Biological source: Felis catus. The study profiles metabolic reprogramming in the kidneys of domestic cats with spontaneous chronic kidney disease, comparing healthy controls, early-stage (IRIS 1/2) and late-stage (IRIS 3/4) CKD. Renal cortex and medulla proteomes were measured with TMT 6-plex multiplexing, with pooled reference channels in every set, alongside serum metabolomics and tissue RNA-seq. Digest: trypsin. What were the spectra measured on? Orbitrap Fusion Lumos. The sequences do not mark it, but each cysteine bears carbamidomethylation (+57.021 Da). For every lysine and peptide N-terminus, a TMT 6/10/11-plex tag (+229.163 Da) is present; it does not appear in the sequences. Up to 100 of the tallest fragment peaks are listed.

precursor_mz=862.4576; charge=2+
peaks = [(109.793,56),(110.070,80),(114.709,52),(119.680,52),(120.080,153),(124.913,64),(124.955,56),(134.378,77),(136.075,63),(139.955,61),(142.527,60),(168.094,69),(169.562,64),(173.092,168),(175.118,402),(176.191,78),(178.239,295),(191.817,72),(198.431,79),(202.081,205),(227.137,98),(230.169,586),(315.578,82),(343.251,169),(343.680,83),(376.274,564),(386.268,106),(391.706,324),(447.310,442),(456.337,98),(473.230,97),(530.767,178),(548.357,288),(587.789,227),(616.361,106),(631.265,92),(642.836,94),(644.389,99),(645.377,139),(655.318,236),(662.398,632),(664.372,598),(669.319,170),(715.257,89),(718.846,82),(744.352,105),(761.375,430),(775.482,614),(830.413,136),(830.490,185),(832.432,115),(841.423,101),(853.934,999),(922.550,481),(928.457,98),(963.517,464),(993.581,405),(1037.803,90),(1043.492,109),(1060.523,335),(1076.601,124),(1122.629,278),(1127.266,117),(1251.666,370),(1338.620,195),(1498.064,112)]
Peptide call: RMEDALDNYVIR (very high)
Formula: C71[13C]4H123N20[15N]O23S | Monoisotopic mass: 1722.8926 Da | Precursor mass error: +4.7 ppm | Backbone bonds with an ion: 7 of 11 | Protein match: Propionyl-CoA carboxylase alpha chain, mitochondrial (PCCA, A0ABI7WMW2)
Explained peaks: p-NH3 2+ (853.934), y5 (664.372), whole tag (230.169), y8 (963.517), b4 (761.375), y1 (175.118), b7 (1060.523), b8 2+ (587.789), y11 (1338.620), b7 2+ (530.767), b9 2+ (669.319), b7-NH3 (1043.492), b1 (386.268), b4-NH3 (744.352), b6-NH3 (928.457), b10 2+ (718.846), Y immonium (136.075)